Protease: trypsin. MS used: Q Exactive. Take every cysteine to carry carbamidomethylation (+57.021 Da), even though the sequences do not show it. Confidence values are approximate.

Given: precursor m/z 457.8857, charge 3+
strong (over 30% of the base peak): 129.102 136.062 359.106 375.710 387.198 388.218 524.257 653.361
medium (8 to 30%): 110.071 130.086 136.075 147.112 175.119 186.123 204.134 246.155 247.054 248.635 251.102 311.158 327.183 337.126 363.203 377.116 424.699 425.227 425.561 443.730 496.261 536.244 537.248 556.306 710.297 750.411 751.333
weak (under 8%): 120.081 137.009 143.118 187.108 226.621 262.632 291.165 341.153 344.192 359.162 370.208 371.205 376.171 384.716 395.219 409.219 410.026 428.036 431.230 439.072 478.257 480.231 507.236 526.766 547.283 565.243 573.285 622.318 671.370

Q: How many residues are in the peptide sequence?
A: It has 12 residues.

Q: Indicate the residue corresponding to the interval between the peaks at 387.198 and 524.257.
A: The match is histidine (H): gap 137.059, residue mass 137.059.

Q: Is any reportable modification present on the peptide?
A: Yes. What should be reported: phosphorylation on S8.

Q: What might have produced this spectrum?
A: TERHPPVS(+79.97)PSGK
Confidence: almost certain
Close rivals: none

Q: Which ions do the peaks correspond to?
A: 147.112 is y1, 204.134 is y2, 291.165 is y3, 388.218 is y4, 751.333 is y7, 376.171 is y7^2, 424.699 is y8^2, 387.198 is b3, 524.257 is b4, 262.632 is b4^2, 311.158 is b5^2, 409.219 is b7^2, 129.102 is y1-H2O, 130.086 is y1-NH3, 186.123 is y2-H2O, 187.108 is y2-NH3, 370.208 is y4-H2O, 556.306 is y6-H3PO4, 653.361 is y7-H3PO4, 327.183 is y7-H3PO4^2, 750.411 is y8-H3PO4, 375.710 is y8-H3PO4^2, 443.730 is b8-H3PO4^2, 496.261 is a4, 425.227 is precursor-H3PO4^3, 110.071 is imm. H, 425.561 is precursor-H3PO4^3+i

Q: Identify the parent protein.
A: Ankyrin 2 (ANK2, F7H4E8, Macaca mulatta), residues 1894 to 1905 (not unique: other genes encoding it, 1).

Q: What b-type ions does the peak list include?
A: b3, b4, b5 and b7.

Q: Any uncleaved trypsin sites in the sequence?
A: The enzyme failed to cut after R3, giving a count of 1.